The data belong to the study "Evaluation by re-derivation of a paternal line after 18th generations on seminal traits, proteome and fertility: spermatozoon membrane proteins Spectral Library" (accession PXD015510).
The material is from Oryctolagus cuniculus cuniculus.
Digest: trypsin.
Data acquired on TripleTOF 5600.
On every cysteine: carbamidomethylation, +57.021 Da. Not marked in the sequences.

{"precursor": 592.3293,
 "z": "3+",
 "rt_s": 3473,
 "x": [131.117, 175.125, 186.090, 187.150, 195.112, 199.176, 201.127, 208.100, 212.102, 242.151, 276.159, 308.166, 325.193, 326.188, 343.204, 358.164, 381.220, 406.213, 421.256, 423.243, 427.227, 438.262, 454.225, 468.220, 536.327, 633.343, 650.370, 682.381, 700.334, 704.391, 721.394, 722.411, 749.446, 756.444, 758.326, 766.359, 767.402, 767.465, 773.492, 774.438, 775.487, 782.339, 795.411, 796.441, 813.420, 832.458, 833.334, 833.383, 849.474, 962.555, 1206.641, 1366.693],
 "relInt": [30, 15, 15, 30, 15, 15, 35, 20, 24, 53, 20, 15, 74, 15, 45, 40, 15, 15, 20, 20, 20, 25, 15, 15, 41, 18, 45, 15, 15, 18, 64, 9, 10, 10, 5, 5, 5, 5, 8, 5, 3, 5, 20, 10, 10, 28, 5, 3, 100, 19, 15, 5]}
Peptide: LQTILEDIQANLFTR (99%)
Mods: none | Calculated monoisotopic mass: 1773.9625 Da | Explained intensity: 58% | Bond coverage: 9 of 14 | From protein: Bifunctional glutamate/proline--tRNA ligase (EPRS1, G1T2I4) | Protein's organism: Oryctolagus cuniculus
Annotation: 423.243 -> y(3), 536.327 -> y(4), 650.370 -> y(5), 721.394 -> y(6), 849.474 -> y(7), 962.555 -> y(8), 1206.641 -> y(10), 767.402 -> y(13)++, 242.151 -> b(2), 343.204 -> b(3), 813.420 -> b(7), 406.213 -> y(3)-NH3, 633.343 -> y(5)-NH3, 704.391 -> y(6)-NH3, 832.458 -> y(7)-NH3, 325.193 -> b(3)-H2O, 795.411 -> b(7)-H2O, 186.090 -> int. AN, 358.164 -> int. LED